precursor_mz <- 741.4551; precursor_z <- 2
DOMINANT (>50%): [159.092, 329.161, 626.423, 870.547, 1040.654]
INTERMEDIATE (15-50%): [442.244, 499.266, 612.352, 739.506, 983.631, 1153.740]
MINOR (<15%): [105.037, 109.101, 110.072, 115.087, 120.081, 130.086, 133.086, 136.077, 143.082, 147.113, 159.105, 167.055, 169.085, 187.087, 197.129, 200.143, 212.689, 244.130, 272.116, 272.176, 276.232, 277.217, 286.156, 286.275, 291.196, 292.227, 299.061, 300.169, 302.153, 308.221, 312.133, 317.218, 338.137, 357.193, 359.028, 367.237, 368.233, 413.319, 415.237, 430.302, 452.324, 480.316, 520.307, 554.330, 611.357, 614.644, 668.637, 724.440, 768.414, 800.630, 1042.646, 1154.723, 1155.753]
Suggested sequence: [+43.0058]-VWLGIMLPVLGIK - 0.90
Modifications: carbamylation on the N-terminus
Mass error: +7.9 ppm
Explained intensity: 77%
From protein: Transmembrane protein 214 (TMEM214, Q6NUQ4)
Taxon: Homo sapiens
Observed mass: 1480.896 Da
Residues whose order the peaks leave open: P8-V9, G11-I12
Peak identities:
y1 +K 147.113
y3 +GI 317.218
y4 +L 430.302
y6 +PV 626.423
y7 +L 739.506
y8 +M 870.547
y9 +I 983.631
y10 +G 1040.654
y11 +L 1153.740
b1 +[+43.0058]-V 143.082
b2 +W 329.161
b3 +L 442.244
b4 +G 499.266
b5 +I 612.352
y1-NH3 130.086
a1 115.087
int(PV) 197.129
int(WL-CO) 272.176
int(WL) 300.169
int(GIM) 302.153
int(WLG) 357.193
int(PVLG) 367.237
int(LGIM) 415.237
int(PVLGI) 480.316
imm. W 159.092

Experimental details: Organism of origin: Homo sapiens. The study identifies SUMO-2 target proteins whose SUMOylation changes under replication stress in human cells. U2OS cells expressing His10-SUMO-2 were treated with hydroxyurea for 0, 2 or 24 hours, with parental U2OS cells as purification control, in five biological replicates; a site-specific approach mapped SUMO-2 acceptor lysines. Recorded for this sample: strain: U2OS; treatment: hydroxyurea; time: 24 h; extract: His10-SUMO-2 conjugate purification (denaturing). The peptides come from proteins digested with trypsin. Ion dissociation was performed by HCD.